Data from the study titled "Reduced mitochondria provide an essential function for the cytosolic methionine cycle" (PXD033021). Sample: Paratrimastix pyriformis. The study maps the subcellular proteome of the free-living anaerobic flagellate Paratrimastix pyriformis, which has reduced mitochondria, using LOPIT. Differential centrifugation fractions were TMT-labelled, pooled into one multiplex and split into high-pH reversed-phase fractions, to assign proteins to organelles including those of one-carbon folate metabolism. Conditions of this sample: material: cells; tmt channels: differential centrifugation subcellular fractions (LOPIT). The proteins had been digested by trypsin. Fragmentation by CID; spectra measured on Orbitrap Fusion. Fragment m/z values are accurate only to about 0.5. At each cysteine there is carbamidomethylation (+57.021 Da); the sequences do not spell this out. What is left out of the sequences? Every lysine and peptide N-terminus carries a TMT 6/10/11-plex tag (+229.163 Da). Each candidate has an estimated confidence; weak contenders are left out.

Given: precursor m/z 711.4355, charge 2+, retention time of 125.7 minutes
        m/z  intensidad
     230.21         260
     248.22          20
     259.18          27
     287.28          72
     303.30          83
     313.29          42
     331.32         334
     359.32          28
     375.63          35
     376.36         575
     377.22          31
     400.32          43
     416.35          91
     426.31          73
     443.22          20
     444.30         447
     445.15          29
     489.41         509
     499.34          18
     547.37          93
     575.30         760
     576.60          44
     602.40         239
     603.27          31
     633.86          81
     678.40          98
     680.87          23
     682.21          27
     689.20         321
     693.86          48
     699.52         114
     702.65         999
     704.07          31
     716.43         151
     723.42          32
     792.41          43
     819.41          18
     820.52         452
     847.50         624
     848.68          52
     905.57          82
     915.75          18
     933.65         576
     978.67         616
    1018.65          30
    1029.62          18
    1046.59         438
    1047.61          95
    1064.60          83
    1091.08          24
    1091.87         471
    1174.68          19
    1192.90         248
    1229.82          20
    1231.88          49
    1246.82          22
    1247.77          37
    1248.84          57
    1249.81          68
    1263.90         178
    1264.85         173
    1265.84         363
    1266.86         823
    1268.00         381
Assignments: 376.36 y1 +K, 489.41 y2 +L, 602.40 y3 +L, 716.43 y4 +N, 847.50 y5 +M, 978.67 y6 +M, 1091.87 y7 +L, 331.32 b1 +T, 444.30 b2 +L, 575.30 b3 +M, 820.52 b5 +MN, 933.65 b6 +L, 1046.59 b7 +L, 359.32 y1-NH3, 699.52 y4-NH3, 426.31 b2-H2O, 1029.62 b7-NH3, 303.30 a1, 416.35 a2, 547.37 a3, 678.40 a4, 792.41 a5, 905.57 a6, 1018.65 a7, 702.65 precursor-H2O^2+, 377.22 y1 iso1, 445.15 b2 iso1, 603.27 y3 iso1, 848.68 y5 iso1, 1047.61 b7 iso1
Best hit: TLMMNLLK
Confidence: 0.99
PTMs: only the fixed ones; Molecular formula: C58[13C]8H118N12[15N]2O15S2; Explained intensity: 69%; Backbone bonds with an ion: 7 of 7; Order not shown by the fragments: none